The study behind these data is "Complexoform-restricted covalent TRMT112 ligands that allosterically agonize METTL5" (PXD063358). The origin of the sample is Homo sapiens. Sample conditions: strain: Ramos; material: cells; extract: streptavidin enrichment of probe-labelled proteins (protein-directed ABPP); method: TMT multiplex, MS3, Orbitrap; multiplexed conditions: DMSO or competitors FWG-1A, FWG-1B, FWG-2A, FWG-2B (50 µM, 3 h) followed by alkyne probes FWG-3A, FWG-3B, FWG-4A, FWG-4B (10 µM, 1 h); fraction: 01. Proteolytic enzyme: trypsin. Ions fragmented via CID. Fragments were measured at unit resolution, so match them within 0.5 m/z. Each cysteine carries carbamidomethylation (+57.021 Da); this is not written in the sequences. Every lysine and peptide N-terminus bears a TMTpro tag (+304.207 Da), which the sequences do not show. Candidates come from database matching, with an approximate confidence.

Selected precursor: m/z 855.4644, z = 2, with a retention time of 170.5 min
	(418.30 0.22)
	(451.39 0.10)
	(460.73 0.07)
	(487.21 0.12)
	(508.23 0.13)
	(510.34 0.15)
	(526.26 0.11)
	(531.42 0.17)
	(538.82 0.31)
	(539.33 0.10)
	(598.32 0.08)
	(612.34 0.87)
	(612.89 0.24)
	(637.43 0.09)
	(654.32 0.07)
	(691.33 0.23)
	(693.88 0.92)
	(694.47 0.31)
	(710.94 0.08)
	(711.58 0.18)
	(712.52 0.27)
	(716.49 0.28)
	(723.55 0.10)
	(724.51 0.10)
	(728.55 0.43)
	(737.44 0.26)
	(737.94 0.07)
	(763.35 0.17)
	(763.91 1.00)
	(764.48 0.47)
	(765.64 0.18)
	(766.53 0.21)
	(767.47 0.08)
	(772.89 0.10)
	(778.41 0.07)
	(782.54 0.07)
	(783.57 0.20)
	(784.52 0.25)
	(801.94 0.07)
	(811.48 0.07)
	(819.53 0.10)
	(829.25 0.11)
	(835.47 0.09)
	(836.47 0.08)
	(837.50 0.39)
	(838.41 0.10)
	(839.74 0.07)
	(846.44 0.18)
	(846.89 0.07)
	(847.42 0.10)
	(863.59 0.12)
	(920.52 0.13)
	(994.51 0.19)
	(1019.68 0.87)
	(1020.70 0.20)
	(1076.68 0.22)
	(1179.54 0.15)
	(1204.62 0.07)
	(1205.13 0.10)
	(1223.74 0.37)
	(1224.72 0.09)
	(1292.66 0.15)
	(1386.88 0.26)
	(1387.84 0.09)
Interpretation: IIGQFGVGFYSAF, 0.50; else LIGQFGVGFYSAF, 0.50
Neutral mass: 1708.914 Da
Assigned peaks (first sequence):
m/z 418.30: b1
m/z 487.21: y4
m/z 531.42: b2
m/z 691.33: y6
m/z 716.49: b4
m/z 835.47: a5
m/z 847.42: y8
m/z 863.59: b5
m/z 920.52: b6
m/z 994.51: y9
m/z 1019.68: b7
m/z 1020.70: b7 M+1
m/z 1076.68: b8
m/z 1179.54: y11
m/z 1223.74: b9
m/z 1224.72: b9 M+1
m/z 1292.66: y12
m/z 1386.88: b10
m/z 1387.84: b10 M+1